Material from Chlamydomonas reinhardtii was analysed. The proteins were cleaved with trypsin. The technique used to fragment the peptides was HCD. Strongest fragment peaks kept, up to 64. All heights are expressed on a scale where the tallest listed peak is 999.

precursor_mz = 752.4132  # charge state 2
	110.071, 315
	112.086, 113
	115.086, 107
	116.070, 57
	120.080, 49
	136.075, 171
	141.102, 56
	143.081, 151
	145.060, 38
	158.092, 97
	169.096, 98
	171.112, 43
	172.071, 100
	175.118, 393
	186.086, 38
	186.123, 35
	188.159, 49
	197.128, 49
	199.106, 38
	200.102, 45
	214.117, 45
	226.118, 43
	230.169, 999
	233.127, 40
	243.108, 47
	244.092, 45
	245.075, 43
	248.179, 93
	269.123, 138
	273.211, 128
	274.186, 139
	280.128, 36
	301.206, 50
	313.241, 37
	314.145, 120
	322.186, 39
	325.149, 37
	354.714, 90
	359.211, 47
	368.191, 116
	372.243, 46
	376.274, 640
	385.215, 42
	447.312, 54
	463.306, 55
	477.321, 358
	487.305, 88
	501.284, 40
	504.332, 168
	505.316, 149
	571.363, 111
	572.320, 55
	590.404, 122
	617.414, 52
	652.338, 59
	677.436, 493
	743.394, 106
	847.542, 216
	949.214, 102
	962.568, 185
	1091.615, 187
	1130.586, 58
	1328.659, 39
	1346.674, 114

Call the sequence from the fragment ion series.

Since the precursor at m/z 752.4132 has charge 2+, its neutral mass is 1502.812 Da.

Take water plus a proton (19.018) as the start and read the y series from the C-terminus:
y1 376.274: +357.256 = K(+229.16)
y2 477.321: +101.047 = T
y3 590.404: +113.083 = L/I
y4 677.436: +87.032 = S
y6 847.542: +170.106 = a gap that fits A + V, or G + L/I (order open)
y7 962.568: +115.026 = D
y8 1091.615: +129.047 = E
The whole peptide (MH+) lies 412.20 above the last y ion, matching a gap (residues unknown)

Stepping through the b ions from the N-terminus, beginning from a proton (1.007):
b2 143.081: +142.074 = a mass that would fit A + A
b3 200.102: +57.021 = G
b4 314.145: +114.043 = N

The complement of y 1091.615 lies 99.07 from b 314.145: V

The steps fix [142.074]GNVED[170.106]SLTK[TMT6plex], where a mass stands for residues that they leave open. L is written for L/I.

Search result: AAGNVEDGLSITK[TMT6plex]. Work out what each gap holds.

The gap of 142.074 is AA, calculated 142.074.
The gap of 170.106 is GL, calculated 170.106.
Whole peptide: calculated 1502.814 Da, measured 1502.812.

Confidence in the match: 99%
Matched peaks: y(1) (376.27) | y(2) (477.32) | y(3) (590.40) | y(4) (677.44) | y(6) (847.54) | y(7) (962.57) | y(8) (1091.62) | b(2) (143.08) | b(3) (200.10) | b(4) (314.15) | a(2) (115.09) | int. AGN (243.11) | cleaved tag (230.17)